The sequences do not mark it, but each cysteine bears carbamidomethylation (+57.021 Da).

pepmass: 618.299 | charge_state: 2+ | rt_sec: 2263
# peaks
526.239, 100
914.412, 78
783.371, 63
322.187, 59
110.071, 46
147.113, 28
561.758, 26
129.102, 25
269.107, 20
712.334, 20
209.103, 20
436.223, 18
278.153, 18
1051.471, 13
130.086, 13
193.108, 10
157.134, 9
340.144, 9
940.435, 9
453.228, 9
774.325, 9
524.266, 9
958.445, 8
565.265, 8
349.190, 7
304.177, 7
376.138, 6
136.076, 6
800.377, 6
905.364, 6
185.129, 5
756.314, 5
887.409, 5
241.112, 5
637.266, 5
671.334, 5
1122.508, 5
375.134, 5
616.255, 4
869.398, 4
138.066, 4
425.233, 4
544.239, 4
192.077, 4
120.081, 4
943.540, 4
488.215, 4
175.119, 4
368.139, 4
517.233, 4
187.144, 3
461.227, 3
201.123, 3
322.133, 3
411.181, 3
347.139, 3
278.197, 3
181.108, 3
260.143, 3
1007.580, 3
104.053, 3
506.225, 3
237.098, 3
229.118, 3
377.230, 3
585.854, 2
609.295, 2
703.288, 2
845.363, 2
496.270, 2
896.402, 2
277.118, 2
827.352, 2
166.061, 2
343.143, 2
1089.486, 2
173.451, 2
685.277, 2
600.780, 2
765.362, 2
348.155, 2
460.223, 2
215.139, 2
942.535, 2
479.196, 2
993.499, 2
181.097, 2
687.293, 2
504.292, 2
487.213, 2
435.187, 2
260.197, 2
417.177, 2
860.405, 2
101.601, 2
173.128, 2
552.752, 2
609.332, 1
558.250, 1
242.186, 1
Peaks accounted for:
| m/z | ion |
|---|---|
| 147.113 | y1 |
| 278.153 | y2 |
| 349.190 | y3 |
| 436.223 | y4 |
| 565.265 | y5 |
| 712.334 | y6 |
| 783.371 | y7 |
| 914.412 | y8 |
| 1051.471 | y9 |
| 526.239 | y9^2 |
| 1122.508 | y10 |
| 561.758 | y10^2 |
| 185.129 | b2 |
| 322.187 | b3 |
| 453.228 | b4 |
| 524.266 | b5 |
| 671.334 | b6 |
| 800.377 | b7 |
| 887.409 | b8 |
| 958.445 | b9 |
| 1089.486 | b10 |
| 129.102 | y1-18 |
| 130.086 | y1-17 |
| 260.143 | y2-18 |
| 348.155 | y6-17^2 |
| 765.362 | y7-18 |
| 896.402 | y8-18 |
| 517.233 | y9-18^2 |
| 552.752 | y10-18^2 |
| 304.177 | b3-18 |
| 869.398 | b8-18 |
| 940.435 | b9-18 |
| 157.134 | a2 |
| 425.233 | a4 |
| 496.270 | a5 |
| 609.295 | precursor-18^2 |
| 181.108 | int(AH-28) |
| 209.103 | int(AH) |
| 241.112 | int(HM-28) |
| 269.107 | int(HM) |
| 277.118 | int(FE) |
| 340.144 | int(AHM) |
| 411.181 | int(AHMA) |
| 435.187 | int(AFES) |
| 479.196 | int(MAFE) |
| 487.213 | int(HMAF) |
| 104.053 | immonium M |
| 110.071 | immonium H |
| 120.081 | immonium F |
Match: IAHMAFESAMK, 99%
PTMs: none | Formula: C54H86N14O15S2 | Monoisotopic mass: 1234.5839 Da | Bond coverage: 10 of 10 | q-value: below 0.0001 | Source protein: 3-isopropylmalate dehydrogenase (leuB, A0AA86AN23) | Location: 169-179 | Taxon: Sulfurospirillum multivorans | Residues whose order the peaks leave open: none

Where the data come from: Species listed for the study: Sulfurospirillum multivorans and Sulfurospirillum cavolei NBRC 109482. Proteomics of Sulfurospirillum multivorans and Sulfurospirillum cavolei to study fermentative hydrogen production. Cells were grown on pyruvate alone (fermentation) or pyruvate with fumarate as electron acceptor (respiration), and their proteomes were compared to identify the hydrogenase and enzymes involved in fermentation. Sample conditions: material: cells; extract: crude extract, short SDS gel cleanup. Enzyme used for proteolysis: trypsin. Instrument used: Orbitrap Fusion. Fragmentation used: HCD.